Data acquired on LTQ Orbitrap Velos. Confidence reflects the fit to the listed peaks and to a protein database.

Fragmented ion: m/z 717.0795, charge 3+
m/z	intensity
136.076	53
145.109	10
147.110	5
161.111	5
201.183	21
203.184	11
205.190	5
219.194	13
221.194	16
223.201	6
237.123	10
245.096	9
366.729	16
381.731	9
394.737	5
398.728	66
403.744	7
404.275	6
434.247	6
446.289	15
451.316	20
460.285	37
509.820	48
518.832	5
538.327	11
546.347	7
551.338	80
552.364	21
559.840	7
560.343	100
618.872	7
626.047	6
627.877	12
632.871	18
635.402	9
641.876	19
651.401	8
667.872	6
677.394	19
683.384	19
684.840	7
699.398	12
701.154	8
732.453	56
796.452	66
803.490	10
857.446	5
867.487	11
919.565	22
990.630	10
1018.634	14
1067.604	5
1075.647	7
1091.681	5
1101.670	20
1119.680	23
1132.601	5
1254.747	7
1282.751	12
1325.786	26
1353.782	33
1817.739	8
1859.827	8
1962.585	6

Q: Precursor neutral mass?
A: Subtract 1.00728 from the m/z and multiply the result by 3: 2148.217 Da.

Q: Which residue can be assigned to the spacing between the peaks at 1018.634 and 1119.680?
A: Here the gap is 101.046, a match for threonine (T) with its residue mass of 101.048.

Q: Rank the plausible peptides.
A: [+304.2054]-RFTPIVTYAPM[+15.9949]TK[+304.2054]
P(correct): 95%
Could also be: none in contention

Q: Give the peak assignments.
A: 560.343: b7++; 551.338: b7-H2O++; 796.452: y4; 398.728: y4++; 732.453: y4-CH4SO; 136.076: immonium Y; 509.820: b6++; 460.285: b5++; 1353.782: b9; 1325.786: a9; 1119.680: b7; 919.565: b5; 552.364: y2; 451.316: y1; 1101.670: b7-H2O; 677.394: b9++; 641.876: b8++; 632.871: b8-H2O++; 366.729: y4-CH4SO++; 1018.634: b6; 699.398: y3; 1282.751: b8; 867.487: y5; 803.490: y5-CH4SO; 990.630: a6; 245.096: internal-PM[+15.9949]; 635.402: y3-CH4SO; 1254.747: a8; 403.744: b4++; 434.247: y5++; 394.737: b4-H2O++; 1067.604: y7-CH4SO; 1091.681: a7

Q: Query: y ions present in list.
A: y1, y2, y3, y4 and y5.

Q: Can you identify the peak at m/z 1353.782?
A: The ion b9 gives the peak at m/z 1353.782; it corresponds to the first 9 residues (RFTPIVTYA), charge 1+.

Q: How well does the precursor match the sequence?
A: Taking 717.0815 as the calculated m/z, the error equals -2.8 ppm.

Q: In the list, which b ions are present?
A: b4, b5, b6, b7, b8 and b9.